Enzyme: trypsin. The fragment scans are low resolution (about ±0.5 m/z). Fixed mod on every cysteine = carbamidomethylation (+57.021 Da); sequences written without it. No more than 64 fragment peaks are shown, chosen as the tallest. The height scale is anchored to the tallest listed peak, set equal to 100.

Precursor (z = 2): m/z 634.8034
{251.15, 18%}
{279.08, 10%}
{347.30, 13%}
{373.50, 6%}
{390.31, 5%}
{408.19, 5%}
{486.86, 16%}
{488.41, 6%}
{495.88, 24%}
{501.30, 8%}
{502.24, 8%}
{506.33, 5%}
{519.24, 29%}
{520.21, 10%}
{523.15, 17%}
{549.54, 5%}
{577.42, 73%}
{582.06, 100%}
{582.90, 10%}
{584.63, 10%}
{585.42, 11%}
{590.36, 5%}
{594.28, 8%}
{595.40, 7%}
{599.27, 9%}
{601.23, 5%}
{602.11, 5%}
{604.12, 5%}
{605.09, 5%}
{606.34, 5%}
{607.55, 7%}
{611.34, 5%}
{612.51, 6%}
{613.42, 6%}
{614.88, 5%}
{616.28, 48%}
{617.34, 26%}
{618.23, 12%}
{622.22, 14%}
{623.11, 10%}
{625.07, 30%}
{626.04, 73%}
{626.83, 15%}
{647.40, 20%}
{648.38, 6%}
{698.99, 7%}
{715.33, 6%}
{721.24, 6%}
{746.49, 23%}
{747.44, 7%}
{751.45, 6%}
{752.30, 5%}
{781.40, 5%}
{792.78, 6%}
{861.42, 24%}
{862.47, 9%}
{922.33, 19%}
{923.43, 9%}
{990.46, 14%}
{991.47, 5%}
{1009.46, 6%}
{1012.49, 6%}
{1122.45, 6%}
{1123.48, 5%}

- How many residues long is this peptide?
  Residues: 11.

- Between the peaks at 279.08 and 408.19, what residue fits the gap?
  Subtraction gives 129.11, which matches the residue mass of glutamate (E) (129.04).

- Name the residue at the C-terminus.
  Lysine, written K.

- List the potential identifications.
  DYEDVKGDTVK 0.99

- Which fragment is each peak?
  {"347.30": "y3", "519.24": "y5", "647.40": "y6", "746.49": "y7", "861.42": "y8", "990.46": "y9", "495.88": "y9^2", "577.42": "y10^2", "279.08": "b2", "408.19": "b3", "523.15": "b4", "622.22": "b5", "922.33": "b8", "1122.45": "b10", "501.30": "y5-H2O", "486.86": "y9-H2O^2", "604.12": "b5-H2O", "251.15": "a2 or y5-H2O^2", "626.04": "p-H2O^2", "520.21": "y5 isotope", "648.38": "y6 isotope", "747.44": "y7 isotope", "862.47": "y8 isotope", "923.43": "b8 isotope", "991.47": "y9 isotope", "1123.48": "b10 isotope"}